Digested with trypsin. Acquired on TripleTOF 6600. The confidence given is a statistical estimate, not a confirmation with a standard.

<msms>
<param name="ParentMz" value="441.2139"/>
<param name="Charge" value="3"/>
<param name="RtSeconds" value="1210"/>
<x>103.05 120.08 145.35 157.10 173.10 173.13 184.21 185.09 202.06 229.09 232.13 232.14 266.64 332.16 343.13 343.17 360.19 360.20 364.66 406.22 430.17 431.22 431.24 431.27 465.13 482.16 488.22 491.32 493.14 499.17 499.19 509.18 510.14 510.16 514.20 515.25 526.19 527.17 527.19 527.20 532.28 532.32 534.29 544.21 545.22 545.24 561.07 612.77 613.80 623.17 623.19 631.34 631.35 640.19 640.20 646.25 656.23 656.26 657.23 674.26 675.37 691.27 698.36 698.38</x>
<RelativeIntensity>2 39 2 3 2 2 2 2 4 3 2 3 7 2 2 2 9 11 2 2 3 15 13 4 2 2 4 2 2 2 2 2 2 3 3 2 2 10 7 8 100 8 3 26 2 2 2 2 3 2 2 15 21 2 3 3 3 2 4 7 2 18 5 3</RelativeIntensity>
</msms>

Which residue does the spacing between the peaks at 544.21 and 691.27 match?
Gap 147.06: phenylalanine (F), residue mass 147.07.

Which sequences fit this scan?
NSNNNFVTAQGR
Match probability: 0.99

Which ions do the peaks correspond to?
120.08  immonium F
229.09  int(NN)
232.14  y2
266.64  y5(2+)
343.13  int(NNN)
343.17  y3-17
360.20  y3
430.17  b4
431.24  y4
515.25  y5-17
527.19  b5-17
532.28  y5
544.21  b5
631.35  y6
674.26  b6-17
691.27  b6

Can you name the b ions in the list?
b4, b5 and b6.